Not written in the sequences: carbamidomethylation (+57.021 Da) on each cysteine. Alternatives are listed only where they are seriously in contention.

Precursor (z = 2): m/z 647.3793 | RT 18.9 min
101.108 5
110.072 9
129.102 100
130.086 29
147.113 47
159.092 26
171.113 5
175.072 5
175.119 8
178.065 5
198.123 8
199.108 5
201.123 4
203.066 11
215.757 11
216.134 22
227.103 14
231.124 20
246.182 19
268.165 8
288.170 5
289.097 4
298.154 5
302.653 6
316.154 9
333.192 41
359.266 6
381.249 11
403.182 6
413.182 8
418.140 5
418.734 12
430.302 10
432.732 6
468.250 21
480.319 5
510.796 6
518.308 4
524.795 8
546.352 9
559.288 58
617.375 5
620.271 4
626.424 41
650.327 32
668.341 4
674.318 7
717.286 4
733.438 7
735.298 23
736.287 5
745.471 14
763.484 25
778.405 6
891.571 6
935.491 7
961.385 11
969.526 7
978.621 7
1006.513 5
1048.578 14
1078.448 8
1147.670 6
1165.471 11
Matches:
1) SDLSKHPVALVK (prob. 99%)
Modifications: none
Chemical formula: C58H100N16O17
Monoisotopic mass: 1292.7452 Da
Intensity explained: 52%
Backbone bonds with an ion: 9 of 11
Species: Echinococcus multilocularis
Order not fixed by the main ion series: S1-D2, P7-V8
Annotated peaks: 147.113 y(1) | 246.182 y(2) | 359.266 y(3) | 430.302 y(4) | 626.424 y(6) | 763.484 y(7) | 891.571 y(8) | 546.352 y(10)^2+ | 203.066 b(2) | 316.154 b(3) | 403.182 b(4) | 668.341 b(6) | 432.732 b(8)^2+ | 935.491 b(9) | 468.250 b(9)^2+ | 1048.578 b(10) | 524.795 b(10)^2+ | 129.102 y(1)-18 | 130.086 y(1)-17 | 650.327 b(6)-18 | 175.072 a(2) | 268.165 internal PVA | 381.249 internal PVAL | 480.319 internal PVALV | 101.108 imm(K) | 110.072 imm(H)
Another precursor seems to contribute: KSSAMDDPEWK, charge 2, m/z 647.29; its peaks: 216.134 b(2) | 333.192 y(2) | 559.288 y(4) | 620.271 b(6) | 674.318 y(5) | 735.298 b(7) | 1078.448 y(9)

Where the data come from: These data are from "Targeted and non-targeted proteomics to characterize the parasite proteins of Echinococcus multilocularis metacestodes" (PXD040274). In terms of species, the sample is from Echinococcus multilocularis. Experimental condition: material: metacestode vesicle tissue; method: nanoLC C18, Q Exactive, data-dependent label-free. Peptides were produced with trypsin as the protease. Precursor fragmentation: HCD.